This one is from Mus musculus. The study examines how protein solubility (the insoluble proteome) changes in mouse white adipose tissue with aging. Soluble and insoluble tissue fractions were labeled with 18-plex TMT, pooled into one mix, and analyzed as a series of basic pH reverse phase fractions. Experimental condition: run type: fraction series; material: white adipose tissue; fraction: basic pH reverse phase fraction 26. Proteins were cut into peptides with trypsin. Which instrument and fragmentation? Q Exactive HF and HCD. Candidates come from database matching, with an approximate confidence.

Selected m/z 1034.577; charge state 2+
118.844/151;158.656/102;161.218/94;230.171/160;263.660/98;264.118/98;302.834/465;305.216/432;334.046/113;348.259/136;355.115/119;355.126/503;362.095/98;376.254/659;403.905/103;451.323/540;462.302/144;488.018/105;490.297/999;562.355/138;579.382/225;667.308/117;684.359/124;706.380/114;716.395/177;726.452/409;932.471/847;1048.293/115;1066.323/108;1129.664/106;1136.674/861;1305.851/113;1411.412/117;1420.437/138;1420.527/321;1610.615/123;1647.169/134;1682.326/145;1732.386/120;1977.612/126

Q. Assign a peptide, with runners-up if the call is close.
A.
1. (+304.21)-ANPETDPEALFQK(+304.21), probability 99%

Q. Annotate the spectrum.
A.
intact tag	305.216
a1	348.259
b1	376.254
y1	451.323
a2	462.302
b2	490.297
y2-NH3	562.355
y2	579.382
b4	716.395
y3	726.452
b6	932.471
y7	1136.674

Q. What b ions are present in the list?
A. b1, b2, b4 and b6.

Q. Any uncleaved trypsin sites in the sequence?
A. None were missed.

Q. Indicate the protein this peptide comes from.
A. SAGA-associated factor 29 (Sgf29, Q9DA08), residues 218 to 230.

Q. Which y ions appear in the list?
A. y1, y2, y3 and y7.